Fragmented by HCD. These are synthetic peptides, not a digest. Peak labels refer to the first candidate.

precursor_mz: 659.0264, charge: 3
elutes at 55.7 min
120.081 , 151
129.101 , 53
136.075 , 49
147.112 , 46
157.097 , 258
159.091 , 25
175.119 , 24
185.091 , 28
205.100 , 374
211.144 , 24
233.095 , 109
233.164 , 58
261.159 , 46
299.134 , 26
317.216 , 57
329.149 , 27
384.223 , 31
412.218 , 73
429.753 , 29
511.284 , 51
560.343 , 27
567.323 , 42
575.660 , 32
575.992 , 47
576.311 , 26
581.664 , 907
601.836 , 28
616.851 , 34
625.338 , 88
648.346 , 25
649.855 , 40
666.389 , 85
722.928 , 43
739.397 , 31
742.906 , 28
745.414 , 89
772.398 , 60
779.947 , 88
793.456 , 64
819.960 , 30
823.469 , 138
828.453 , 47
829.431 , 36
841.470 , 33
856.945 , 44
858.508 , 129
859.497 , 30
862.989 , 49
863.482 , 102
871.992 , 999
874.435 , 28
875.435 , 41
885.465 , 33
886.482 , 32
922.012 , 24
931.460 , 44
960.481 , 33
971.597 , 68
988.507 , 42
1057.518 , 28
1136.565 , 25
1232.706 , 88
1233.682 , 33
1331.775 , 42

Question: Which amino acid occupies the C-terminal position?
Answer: K, that is, lysine.

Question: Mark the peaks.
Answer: y1 (147.112); y3 (317.216); y5 (560.343); y7 (745.414); y8 (858.508); y8^2+ (429.753); y9 (971.597); y11 (1232.706); y11^2+ (616.851); y12 (1331.775); y12^2+ (666.389); y13^2+ (722.928); y14^2+ (779.947); y15^2+ (823.469); y16^2+ (871.992); y16^3+ (581.664); b2 (233.095); y1-H2O (129.101); y8-NH3 (841.470); y16-H2O^2+ (862.989); y16-NH3^2+ (863.482); a2 (205.100); internal PS-CO (157.097); internal PS (185.091); internal FI-CO (233.164); internal FI (261.159); internal PSN (299.134); internal PSNL (412.218); internal PSNLV (511.284); Imm-F (120.081)

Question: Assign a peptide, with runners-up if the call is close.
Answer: TMPSNLVNFILNAKDGIK (prob. 0.99)